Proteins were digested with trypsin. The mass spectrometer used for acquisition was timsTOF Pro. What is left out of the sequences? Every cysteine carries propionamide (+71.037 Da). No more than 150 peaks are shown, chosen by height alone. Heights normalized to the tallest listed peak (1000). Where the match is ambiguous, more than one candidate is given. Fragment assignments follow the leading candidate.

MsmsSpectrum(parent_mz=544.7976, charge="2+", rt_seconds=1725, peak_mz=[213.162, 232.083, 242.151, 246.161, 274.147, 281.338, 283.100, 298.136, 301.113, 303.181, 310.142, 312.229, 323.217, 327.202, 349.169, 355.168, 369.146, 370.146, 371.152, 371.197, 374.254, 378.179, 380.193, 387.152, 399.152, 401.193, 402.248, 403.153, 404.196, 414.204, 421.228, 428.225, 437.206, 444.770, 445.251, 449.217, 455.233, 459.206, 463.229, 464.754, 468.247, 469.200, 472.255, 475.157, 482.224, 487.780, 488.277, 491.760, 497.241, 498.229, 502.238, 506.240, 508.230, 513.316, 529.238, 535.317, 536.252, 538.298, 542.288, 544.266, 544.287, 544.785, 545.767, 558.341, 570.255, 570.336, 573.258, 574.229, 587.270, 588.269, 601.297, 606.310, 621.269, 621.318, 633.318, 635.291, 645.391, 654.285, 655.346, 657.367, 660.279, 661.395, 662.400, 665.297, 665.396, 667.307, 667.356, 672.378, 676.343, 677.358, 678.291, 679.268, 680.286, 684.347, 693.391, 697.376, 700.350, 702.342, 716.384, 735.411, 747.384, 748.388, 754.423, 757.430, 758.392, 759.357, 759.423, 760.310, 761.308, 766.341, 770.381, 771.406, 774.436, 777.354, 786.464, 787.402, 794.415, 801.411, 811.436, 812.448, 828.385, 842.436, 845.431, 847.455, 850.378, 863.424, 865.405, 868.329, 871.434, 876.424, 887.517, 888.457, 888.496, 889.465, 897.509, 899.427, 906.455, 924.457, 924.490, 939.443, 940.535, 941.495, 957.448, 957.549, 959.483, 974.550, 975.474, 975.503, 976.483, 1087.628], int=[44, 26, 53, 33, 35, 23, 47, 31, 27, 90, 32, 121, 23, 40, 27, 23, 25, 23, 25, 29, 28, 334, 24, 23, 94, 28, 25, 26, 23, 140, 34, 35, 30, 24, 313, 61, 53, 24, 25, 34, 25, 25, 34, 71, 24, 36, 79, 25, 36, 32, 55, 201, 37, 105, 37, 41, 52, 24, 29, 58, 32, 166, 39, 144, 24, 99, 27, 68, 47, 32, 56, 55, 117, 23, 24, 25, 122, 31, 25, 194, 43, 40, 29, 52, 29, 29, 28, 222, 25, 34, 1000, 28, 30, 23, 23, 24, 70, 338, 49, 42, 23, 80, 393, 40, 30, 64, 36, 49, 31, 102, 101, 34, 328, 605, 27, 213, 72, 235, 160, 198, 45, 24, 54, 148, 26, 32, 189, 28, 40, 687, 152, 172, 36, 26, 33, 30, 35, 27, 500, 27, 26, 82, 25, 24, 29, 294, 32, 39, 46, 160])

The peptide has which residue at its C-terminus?
It is lysine (K).

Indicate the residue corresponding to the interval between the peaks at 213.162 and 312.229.
A residue mass of 99.068, that of valine (V), matches the observed gap of 99.067.

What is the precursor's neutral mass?
Using (m/z − 1.00728) × 2, the mass is 1087.581 Da.

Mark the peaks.
213.162 b2; 301.113 int(GDGA); 312.229 b3; 378.179 y3; 449.217 y4; 506.240 y5; 621.269 y6; 660.279 y7-18; 678.291 y7; 693.391 b8-18; 759.357 y8-18; 777.354 y8; 876.424 y9; 924.457 b10-18; 975.503 y10

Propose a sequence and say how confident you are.
  LVVVGDGACGK: 99%

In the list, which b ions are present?
b2 and b3.

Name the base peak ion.
Peak at m/z 678.291, assigned y7: the last 7 residues (GDGACGK), charge 1+.

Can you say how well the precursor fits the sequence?
By calculation the m/z is 544.7921, which means an error of +10.2 ppm.

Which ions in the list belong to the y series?
y3, y4, y5, y6, y7, y8, y9 and y10.